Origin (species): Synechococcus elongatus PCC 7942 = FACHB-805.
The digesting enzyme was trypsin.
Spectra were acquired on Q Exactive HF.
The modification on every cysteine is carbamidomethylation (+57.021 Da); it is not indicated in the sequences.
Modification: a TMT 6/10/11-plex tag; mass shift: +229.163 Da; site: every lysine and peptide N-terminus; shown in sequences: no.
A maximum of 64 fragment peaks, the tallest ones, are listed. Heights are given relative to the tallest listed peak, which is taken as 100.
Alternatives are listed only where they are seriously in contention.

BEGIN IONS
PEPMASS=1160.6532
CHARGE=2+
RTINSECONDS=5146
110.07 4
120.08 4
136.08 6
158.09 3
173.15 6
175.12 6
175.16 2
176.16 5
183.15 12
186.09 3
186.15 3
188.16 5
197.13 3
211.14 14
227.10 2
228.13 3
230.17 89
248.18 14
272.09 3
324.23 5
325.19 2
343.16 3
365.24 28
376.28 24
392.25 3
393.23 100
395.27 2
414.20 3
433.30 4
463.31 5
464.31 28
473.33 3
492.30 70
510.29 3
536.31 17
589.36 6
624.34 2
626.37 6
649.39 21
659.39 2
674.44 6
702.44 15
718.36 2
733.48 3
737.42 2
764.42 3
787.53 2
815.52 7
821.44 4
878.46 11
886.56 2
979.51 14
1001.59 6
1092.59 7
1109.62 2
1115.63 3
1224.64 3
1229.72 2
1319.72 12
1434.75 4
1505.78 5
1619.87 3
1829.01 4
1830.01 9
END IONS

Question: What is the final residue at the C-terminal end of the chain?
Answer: Residue: lysine (K).

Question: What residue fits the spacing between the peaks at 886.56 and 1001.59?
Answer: With a residue mass of 115.03, aspartate (D) matches the gap of 115.03.

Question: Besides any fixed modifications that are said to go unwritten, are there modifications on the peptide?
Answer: No.

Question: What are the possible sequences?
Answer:
#1 YVPIIADGGLITGGDICK [near certain]

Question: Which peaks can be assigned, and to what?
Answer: [(376.28, "y(1)"), (536.31, "y(2)"), (649.39, "y(3)"), (764.42, "y(4)"), (821.44, "y(5)"), (878.46, "y(6)"), (979.51, "y(7)"), (1092.59, "y(8)"), (1319.72, "y(11)"), (1434.75, "y(12)"), (1505.78, "y(13)"), (1829.01, "y(16)"), (393.23, "b(1)"), (492.30, "b(2)"), (589.36, "b(3)"), (702.44, "b(4)"), (815.52, "b(5)"), (886.56, "b(6)"), (1001.59, "b(7)"), (1115.63, "b(9)"), (365.24, "a(1)"), (464.31, "a(2)"), (674.44, "a(4)"), (787.53, "a(5)"), (183.15, "int PI-CO"), (197.13, "int VP"), (211.14, "int PI"), (228.13, "int GGL"), (324.23, "int PII"), (343.16, "int DGGL"), (395.27, "int PIIA"), (510.29, "int PIIAD"), (136.08, "imm Y"), (230.17, "tag ion"), (1830.01, "y(16) isotope")]

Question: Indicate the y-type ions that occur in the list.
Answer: y1, y2, y3, y4, y5, y6, y7, y8, y11, y12, y13 and y16.

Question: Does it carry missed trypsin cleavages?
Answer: None.